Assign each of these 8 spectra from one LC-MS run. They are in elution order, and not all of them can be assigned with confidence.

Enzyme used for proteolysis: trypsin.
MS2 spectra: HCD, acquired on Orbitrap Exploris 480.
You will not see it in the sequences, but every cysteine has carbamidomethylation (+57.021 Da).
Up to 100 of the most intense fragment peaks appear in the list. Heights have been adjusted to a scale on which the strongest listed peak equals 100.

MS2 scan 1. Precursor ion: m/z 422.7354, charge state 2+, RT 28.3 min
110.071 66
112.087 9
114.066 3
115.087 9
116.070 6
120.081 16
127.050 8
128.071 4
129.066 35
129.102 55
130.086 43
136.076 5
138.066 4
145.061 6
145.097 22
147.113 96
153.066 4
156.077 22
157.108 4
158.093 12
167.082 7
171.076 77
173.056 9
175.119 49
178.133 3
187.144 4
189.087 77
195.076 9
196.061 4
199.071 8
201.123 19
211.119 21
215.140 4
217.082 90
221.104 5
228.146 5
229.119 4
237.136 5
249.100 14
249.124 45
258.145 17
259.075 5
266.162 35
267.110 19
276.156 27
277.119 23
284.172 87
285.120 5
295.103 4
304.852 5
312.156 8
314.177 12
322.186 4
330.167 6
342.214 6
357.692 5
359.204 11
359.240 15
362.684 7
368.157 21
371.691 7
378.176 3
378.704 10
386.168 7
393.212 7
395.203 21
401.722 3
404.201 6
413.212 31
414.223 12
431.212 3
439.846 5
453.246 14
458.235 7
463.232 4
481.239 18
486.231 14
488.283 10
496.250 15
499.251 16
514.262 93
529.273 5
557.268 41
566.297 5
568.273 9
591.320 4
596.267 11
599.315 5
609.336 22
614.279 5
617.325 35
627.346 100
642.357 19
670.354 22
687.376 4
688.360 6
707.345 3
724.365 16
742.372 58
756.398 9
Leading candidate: AREEAIR (90%)
Ions assigned:
175.119	y1
359.240	y3
488.283	y4
617.325	y5
228.146	b2
486.231	b4
557.268	b5
670.354	b6
157.108	y1-H2O
158.093	y1-NH3
342.214	y3-NH3
599.315	y5-H2O
756.398	y6-NH3
378.704	y6-NH3++
211.119	b2-NH3
458.235	a4
529.273	a5
642.357	a6
414.223	prec-NH3++
112.087	imm. R-NH3
Likely interfering peptide: TDLTEHK, 2+, precursor 422.21. Ions: y1 147.113, b2 217.082, y2 284.172, b3 330.167, y3 413.212, b4 431.212, y4 514.262, y5 627.346, y6 742.372

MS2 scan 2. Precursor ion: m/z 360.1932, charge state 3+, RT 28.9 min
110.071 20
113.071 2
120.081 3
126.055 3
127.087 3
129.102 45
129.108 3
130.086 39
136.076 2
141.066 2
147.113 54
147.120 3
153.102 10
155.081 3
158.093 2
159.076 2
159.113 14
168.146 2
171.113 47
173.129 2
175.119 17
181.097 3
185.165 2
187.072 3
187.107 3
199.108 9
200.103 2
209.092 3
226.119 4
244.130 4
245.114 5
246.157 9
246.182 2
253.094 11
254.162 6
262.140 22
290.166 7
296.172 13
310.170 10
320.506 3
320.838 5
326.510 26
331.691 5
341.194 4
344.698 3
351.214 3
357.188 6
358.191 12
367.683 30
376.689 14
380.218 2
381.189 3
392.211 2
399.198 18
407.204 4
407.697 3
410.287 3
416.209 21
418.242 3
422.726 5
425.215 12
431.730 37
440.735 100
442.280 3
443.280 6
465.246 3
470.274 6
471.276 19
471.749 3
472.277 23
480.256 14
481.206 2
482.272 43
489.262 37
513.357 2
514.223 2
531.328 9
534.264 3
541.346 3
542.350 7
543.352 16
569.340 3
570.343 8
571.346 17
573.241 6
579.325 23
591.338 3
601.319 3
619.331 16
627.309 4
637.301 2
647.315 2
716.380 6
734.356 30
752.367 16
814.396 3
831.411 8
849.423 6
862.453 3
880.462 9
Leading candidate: TPPRIDHDK (99%)
Ions assigned:
147.113	y1
262.140	y2
399.198	y3
200.103	y3++
514.223	y4
627.309	y5
392.211	y6++
880.462	y7
440.735	y7++
489.262	y8++
326.510	y8+++
199.108	b2
129.102	y1-H2O
130.086	y1-NH3
244.130	y2-H2O
245.114	y2-NH3
381.189	y3-H2O
862.453	y7-H2O
431.730	y7-H2O++
480.256	y8-H2O++
181.097	b2-H2O
171.113	a2
253.094	int DH
254.162	int PR
351.214	int PPR
481.206	int IDHD
482.272	int PRID
579.325	int PPRID
619.331	int PRIDH
716.380	int PPRIDH
734.356	int PRIDHD
110.071	imm. H

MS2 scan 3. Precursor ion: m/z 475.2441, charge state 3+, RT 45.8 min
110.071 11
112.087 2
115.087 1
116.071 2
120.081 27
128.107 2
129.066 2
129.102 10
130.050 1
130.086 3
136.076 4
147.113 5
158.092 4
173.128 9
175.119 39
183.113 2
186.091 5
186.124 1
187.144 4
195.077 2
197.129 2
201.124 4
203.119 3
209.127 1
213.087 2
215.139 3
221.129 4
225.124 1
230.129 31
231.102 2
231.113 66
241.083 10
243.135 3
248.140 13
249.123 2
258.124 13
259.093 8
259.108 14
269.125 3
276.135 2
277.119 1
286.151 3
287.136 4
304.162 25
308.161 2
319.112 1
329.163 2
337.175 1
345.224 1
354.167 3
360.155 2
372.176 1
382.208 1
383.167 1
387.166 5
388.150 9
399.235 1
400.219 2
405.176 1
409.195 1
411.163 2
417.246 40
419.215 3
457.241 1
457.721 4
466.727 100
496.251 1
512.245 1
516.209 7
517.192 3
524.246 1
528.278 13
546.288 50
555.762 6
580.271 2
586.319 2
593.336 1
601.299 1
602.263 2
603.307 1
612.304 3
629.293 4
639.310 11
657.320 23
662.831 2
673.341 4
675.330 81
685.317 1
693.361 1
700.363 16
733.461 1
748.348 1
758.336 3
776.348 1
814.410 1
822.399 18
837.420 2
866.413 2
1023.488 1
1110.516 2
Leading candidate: VTLSGEHPEELGR (99%)
Ions assigned:
175.119	y1
345.224	y3
603.307	y5
700.363	y6
837.420	y7
419.215	y7++
1023.488	y9
512.245	y9++
1110.516	y10
555.762	y10++
612.304	y11++
662.831	y12++
201.124	b2
158.092	y1-NH3
457.241	y4-NH3
183.113	b2-H2O
466.727	b9-H2O++
173.128	a2
354.167	int EEL-H2O
372.176	int EEL
411.163	int SGEH
110.071	imm. H
112.087	imm. R-NH3
Likely interfering peptide: QFEELER, 2+, precursor 475.73. Ions: b2 276.135, y2 304.162, b3 405.176, y3 417.246, y4 546.288, y5 675.330, b6 776.348, y6 822.399

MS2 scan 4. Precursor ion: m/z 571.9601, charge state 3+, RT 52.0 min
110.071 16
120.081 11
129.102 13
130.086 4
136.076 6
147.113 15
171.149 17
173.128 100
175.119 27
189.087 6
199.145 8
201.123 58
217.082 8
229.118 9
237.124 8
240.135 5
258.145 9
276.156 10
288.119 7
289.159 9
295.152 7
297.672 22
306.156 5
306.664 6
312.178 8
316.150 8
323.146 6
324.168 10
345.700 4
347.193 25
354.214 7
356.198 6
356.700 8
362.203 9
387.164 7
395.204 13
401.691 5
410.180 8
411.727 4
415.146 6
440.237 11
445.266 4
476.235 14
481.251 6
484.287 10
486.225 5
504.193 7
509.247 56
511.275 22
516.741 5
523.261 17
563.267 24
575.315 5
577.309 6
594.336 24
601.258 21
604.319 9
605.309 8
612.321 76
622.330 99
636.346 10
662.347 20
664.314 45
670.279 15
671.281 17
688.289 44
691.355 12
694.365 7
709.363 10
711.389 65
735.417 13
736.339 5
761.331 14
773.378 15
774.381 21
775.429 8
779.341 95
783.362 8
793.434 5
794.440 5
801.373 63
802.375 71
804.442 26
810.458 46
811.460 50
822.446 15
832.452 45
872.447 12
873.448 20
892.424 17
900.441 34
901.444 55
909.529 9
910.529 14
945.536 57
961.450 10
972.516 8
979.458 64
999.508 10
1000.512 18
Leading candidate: VSHANILSIDTSEAEK (99%)
Ions assigned:
147.113	y1
276.156	y2
347.193	y3
476.235	y4
563.267	y5
664.314	y6
779.341	y7
892.424	y8
979.458	y9
324.168	b3
395.204	b4
509.247	b5
622.330	b6
735.417	b7
822.446	b8
411.727	b8++
129.102	y1-H2O
130.086	y1-NH3
258.145	y2-H2O
761.331	y7-H2O
961.450	y9-H2O
306.156	b3-H2O
604.319	b6-H2O
605.309	b6-NH3
804.442	b8-H2O
481.251	a5
594.336	a6
288.119	int SEA
316.150	int SID
323.146	int HAN
410.180	int SHAN
110.071	imm. H
Likely interfering peptide: RDDVDSLVVVTAQHR, 3+, precursor 570.64. Ions: y1 175.119, y2 312.178, b3 387.164, y3 440.237, y4 511.275, b5 601.258, y5 612.321, b6 688.289, y6 711.389, b7 801.373, y7 810.458, b8 900.441, y8 909.529, b9 999.508

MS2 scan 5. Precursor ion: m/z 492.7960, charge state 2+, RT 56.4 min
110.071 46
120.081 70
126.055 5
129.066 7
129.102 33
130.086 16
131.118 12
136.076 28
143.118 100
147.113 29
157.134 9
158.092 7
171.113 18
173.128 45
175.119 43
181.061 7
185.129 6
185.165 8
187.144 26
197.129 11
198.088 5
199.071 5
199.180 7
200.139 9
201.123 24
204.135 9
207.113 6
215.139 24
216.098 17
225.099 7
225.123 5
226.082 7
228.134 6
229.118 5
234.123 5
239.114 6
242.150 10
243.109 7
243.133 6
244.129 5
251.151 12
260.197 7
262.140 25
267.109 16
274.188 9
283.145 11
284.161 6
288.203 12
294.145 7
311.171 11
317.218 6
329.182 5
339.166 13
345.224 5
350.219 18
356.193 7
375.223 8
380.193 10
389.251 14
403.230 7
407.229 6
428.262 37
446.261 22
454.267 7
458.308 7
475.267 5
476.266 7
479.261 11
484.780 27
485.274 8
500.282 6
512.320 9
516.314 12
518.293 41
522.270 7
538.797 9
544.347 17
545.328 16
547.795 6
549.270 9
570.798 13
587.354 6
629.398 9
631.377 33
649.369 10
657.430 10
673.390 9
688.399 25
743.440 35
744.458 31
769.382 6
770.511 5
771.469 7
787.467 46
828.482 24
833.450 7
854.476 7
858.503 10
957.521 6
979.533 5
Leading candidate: LQNILEVR (90%)
Ions assigned:
175.119	y1
274.188	y2
403.230	y3
516.314	y4
629.398	y5
743.440	y6
242.150	b2
356.193	b3
158.092	y1-NH3
854.476	y7-NH3
225.123	b2-NH3
339.166	b3-NH3
Likely interfering peptide: GIVLHEPSVVAIDK, 3+, precursor 492.95. Ions: y1 147.113, b2 171.113, y2 262.140, y3 375.223, y4 446.261, y5 545.328, b6 649.369, y8 828.482, b8 833.450, y9 957.521

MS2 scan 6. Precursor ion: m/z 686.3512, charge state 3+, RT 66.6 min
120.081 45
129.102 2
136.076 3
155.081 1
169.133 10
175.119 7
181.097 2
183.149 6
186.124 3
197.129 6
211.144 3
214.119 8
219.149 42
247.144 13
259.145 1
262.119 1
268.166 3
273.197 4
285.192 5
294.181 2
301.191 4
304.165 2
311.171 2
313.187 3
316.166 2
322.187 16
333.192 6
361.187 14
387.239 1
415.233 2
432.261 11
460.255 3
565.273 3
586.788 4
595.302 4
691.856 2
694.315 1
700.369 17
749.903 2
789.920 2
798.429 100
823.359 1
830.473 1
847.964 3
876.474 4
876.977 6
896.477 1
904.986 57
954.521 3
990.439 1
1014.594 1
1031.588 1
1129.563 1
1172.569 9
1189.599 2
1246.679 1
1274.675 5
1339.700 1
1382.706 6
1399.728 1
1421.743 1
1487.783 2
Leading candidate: YCTSLDGFVAIDTLTRPK (60%)
Ions assigned:
830.473	y7
1014.594	y9
129.102	y1-H2O
120.081	imm. F
136.076	imm. Y
Likely interfering peptide: FVGGVPVPIPLREENEFR, 3+, precursor 685.71. Ions: y1 175.119, b2 247.144, b3 304.165, y2 322.187, b4 361.187, b5 460.255, y4 565.273, y5 694.315, y6 823.359, y9 1189.599, y11 1399.728

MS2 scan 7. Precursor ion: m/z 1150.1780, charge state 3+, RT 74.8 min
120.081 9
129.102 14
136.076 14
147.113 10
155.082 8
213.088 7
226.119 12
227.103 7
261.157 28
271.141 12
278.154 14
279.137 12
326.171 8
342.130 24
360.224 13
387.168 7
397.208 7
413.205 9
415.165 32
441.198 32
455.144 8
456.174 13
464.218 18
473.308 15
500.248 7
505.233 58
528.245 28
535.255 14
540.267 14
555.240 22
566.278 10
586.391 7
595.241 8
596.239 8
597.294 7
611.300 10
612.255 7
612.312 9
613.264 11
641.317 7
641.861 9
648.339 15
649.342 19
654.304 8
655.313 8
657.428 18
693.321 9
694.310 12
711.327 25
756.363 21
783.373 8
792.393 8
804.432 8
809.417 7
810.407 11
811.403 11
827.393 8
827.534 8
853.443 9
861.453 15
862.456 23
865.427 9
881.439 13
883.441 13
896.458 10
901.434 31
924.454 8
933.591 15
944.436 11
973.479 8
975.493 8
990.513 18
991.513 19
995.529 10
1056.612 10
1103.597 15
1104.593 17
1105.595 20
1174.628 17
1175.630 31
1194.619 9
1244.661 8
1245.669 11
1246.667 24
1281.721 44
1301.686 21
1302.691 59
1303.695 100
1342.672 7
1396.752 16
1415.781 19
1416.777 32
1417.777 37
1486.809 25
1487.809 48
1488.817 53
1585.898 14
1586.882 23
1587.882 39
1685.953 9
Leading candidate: CMYCGNCYTMAPGMEIIDPQNDGIAILVGGK (90%)
Ions assigned:
147.113	y1
261.157	y3
360.224	y4
473.308	y5
586.391	y6
657.428	y7
827.534	y9
1056.612	y11
1281.721	y13
1396.752	y14
455.144	b3
129.102	y1-H2O
136.076	imm. Y

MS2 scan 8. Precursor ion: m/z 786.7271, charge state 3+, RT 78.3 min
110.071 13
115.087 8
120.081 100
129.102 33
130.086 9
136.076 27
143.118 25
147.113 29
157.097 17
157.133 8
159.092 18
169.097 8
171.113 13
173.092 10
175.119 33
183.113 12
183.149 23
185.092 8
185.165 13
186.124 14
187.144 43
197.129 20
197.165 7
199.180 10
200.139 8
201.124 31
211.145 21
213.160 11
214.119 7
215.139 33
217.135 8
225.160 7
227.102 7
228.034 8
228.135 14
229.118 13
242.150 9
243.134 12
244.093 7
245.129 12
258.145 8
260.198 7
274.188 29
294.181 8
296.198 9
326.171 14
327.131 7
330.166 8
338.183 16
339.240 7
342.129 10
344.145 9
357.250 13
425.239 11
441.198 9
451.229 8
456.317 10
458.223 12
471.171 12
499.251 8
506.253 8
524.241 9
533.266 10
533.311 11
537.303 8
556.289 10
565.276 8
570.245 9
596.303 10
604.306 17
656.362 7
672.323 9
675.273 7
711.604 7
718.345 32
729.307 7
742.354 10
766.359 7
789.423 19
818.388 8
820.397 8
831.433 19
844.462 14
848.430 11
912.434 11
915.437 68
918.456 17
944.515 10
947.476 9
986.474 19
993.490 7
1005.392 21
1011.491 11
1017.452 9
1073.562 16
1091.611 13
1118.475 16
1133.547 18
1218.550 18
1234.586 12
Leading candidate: TLLNPEDEVLTFAPFFGEYR (99%)
Ions assigned:
175.119	y1
338.183	y2
524.241	y4
818.388	y6
915.437	y7
458.223	y7++
986.474	y8
1133.547	y9
1234.586	y10
215.139	b2
912.434	b8
1011.491	b9
197.129	b2-H2O
425.239	b4-NH3
766.359	b7-NH3
993.490	b9-H2O
187.144	a2
342.129	int PED
344.145	int DEV
471.171	int PEDE
570.245	int PEDEV
120.081	imm. F
136.076	imm. Y